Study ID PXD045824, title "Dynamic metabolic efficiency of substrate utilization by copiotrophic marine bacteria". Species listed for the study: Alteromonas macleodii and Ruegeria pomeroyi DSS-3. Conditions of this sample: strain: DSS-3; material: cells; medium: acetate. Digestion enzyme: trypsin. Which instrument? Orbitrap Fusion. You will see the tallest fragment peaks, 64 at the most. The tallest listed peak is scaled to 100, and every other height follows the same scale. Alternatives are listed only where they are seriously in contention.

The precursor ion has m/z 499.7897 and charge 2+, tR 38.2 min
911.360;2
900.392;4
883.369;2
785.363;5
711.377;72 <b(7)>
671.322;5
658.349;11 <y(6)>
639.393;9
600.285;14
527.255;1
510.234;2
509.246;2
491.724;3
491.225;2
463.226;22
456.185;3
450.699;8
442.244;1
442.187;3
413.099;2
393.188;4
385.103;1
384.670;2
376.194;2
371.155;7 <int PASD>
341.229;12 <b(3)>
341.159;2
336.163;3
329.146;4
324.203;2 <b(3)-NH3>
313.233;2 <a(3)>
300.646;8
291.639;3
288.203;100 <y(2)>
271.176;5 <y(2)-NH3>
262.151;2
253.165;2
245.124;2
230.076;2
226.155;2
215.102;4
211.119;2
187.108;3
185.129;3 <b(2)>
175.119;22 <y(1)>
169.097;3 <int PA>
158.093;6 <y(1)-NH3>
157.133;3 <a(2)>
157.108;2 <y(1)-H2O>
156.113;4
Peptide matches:
1. LARPASDIR (confidence 99%)
Elemental formula: C42H75N15O13
Monoisotopic mass: 997.5669 Da
Precursor mass error: -2.0 ppm
Share of listed intensity explained: 63%
From protein: Iron-sulfur cluster assembly transcription factor IscR, putative (SPO2025, Q5LRU9)
Neutral mass: 997.565 Da